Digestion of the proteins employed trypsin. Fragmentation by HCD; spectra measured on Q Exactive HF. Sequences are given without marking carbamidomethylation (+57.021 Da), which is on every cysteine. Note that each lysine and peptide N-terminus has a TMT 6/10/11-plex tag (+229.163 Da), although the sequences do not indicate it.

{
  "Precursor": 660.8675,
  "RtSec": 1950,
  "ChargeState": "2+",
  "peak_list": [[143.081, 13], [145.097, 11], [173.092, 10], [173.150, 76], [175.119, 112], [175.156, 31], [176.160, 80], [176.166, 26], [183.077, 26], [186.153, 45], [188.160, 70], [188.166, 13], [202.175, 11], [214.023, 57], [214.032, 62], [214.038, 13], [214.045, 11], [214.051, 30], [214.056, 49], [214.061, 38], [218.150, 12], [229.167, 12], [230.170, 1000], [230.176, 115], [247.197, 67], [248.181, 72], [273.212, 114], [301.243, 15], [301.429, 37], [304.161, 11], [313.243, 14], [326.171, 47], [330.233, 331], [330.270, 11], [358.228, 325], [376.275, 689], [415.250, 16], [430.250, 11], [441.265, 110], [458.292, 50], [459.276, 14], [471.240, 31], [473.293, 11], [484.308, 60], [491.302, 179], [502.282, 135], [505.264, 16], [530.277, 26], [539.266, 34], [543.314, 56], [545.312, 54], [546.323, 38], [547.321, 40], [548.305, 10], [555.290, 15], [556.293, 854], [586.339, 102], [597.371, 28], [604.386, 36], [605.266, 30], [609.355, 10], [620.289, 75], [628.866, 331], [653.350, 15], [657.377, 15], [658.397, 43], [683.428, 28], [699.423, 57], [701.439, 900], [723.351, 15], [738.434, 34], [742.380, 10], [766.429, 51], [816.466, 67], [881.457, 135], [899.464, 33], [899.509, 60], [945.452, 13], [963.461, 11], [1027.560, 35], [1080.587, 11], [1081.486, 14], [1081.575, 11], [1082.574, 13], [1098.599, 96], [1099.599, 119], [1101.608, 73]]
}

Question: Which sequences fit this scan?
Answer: {"QM[+15.9949]DPLDK": "high"}

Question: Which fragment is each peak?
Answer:
230.17: whole tag
326.17: internal DPL
330.23: a1
358.23: b1
376.28: y1
441.27: b2-CH4SO
473.29: y2-H2O
491.30: y2
505.26: b2
556.29: b3-CH4SO
604.39: y3
620.29: b3
628.87: p-CH4SO^2
683.43: y4-H2O
701.44: y4
766.43: b5-CH4SO
816.47: y5
881.46: b6-CH4SO
945.45: b6

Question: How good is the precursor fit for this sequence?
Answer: The calculated m/z comes out at 660.8653, for an error of +3.3 ppm.

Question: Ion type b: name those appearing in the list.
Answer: b1, b2, b3 and b6.

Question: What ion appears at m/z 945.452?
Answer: m/z: 945.452 | Ion: b6 | Description: the first 6 residues (QMDPLD), charge 1+